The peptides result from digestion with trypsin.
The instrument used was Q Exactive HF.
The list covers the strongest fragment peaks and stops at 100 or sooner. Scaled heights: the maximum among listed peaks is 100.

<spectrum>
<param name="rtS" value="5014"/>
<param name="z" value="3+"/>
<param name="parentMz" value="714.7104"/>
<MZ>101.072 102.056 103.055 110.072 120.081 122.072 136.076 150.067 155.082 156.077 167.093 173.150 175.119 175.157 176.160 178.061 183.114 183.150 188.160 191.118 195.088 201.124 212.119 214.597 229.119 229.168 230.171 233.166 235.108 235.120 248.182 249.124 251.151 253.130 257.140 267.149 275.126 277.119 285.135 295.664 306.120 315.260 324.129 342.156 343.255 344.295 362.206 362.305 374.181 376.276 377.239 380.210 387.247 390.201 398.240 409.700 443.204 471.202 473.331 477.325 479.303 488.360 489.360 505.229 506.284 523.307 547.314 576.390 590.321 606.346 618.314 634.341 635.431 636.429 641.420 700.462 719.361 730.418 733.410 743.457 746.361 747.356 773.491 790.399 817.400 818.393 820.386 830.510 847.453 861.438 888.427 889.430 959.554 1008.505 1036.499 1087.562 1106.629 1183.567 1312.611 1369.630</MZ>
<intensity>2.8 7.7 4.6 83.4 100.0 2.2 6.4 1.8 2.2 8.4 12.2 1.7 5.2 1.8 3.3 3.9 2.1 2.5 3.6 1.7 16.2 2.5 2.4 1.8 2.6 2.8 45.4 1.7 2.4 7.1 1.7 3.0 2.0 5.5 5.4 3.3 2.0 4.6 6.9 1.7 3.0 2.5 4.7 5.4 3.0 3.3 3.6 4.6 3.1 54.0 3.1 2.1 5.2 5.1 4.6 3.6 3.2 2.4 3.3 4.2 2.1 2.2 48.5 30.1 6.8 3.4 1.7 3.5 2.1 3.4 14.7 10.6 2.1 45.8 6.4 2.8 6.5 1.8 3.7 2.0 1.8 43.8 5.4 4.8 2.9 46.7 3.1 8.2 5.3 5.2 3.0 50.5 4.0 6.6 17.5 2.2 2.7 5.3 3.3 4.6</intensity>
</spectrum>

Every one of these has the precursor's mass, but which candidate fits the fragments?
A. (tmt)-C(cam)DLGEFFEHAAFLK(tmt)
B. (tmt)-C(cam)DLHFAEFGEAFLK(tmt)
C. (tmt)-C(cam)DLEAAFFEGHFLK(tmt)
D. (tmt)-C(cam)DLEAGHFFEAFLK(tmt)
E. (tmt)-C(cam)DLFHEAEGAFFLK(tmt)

Option: C; peptide: (tmt)-C(cam)DLEAAFFEGHFLK(tmt). Count of matched b and y ions: 6 for A, 6 for B, 18 for C, 8 for D and 6 for E.

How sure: 99%
Explained peaks:
102.056 E immonium
110.072 H immonium
120.081 F immonium
167.093 internal GH-CO
195.088 internal GH
201.124 internal DL-CO
229.119 internal DL
230.171 tag ion
249.124 internal FE-CO
257.140 internal HF-CO
277.119 internal FE
285.135 internal HF
306.120 internal EGH-H2O
324.129 internal EGH
342.156 internal GHF
362.206 a1
376.276 y1
387.247 y4++
390.201 b1
471.202 internal FEGH
489.360 y2
505.229 b2
590.321 a3
618.314 b3
636.429 y3
719.361 a4
747.356 b4
773.491 y4
790.399 a5
818.393 b5
830.510 y5
861.438 a6
889.430 b6
959.554 y6
1008.505 a7
1036.499 b7
1106.629 y7
1183.567 b8
1312.611 b9
1369.630 b10